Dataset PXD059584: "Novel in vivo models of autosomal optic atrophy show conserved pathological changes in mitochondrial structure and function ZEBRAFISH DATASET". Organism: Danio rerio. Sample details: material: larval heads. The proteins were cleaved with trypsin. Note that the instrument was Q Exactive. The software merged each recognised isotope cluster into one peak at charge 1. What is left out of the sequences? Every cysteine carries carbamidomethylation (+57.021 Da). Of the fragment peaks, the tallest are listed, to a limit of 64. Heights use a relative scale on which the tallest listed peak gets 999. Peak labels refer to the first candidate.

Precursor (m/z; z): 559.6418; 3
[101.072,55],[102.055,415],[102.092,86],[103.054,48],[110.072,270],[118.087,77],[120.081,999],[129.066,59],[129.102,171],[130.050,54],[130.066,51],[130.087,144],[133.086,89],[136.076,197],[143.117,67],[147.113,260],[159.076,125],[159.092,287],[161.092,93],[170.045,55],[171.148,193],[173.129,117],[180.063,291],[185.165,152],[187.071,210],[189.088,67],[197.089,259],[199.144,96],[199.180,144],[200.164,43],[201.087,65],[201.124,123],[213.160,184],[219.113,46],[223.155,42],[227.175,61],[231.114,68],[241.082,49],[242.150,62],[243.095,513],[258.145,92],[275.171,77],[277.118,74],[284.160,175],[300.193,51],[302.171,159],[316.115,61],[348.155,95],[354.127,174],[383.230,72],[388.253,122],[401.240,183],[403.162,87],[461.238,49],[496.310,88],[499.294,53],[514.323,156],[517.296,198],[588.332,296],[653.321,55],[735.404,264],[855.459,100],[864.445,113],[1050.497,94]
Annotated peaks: 101.07 -> Imm-Q, 102.06 -> Imm-E, 120.08 -> Imm-F, 129.10 -> y1-H2O, 130.09 -> y1-NH3, 147.11 -> y1, 161.09 -> a2, 189.09 -> b2, 258.15 -> y2-NH3, 275.17 -> y2, 284.16 -> b3-H2O, 300.19 -> int. SLV, 302.17 -> b3, 316.12 -> int. GEE, 348.16 -> int. EFA, 383.23 -> b4-H2O, 388.25 -> y3, 401.24 -> b4, 461.24 -> int. FAEL, 496.31 -> b5-H2O, 514.32 -> b5, 517.30 -> y4, 588.33 -> y5, 735.40 -> y6, 864.45 -> y7
Shortlist:
#1 TSLVLIGEEFAELQK: almost certain, 99%
Mods: none
Calculated monoisotopic mass: 1675.9033 Da
Error: +0.2 ppm
Bonds covered: 11 of 14
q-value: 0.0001
Protein match: Myomesin 1A (skelemin) (myom1a, A0A8M1NUG4)
Species: Danio rerio
Order not fixed by the main ion series: T1-S2, I6-E8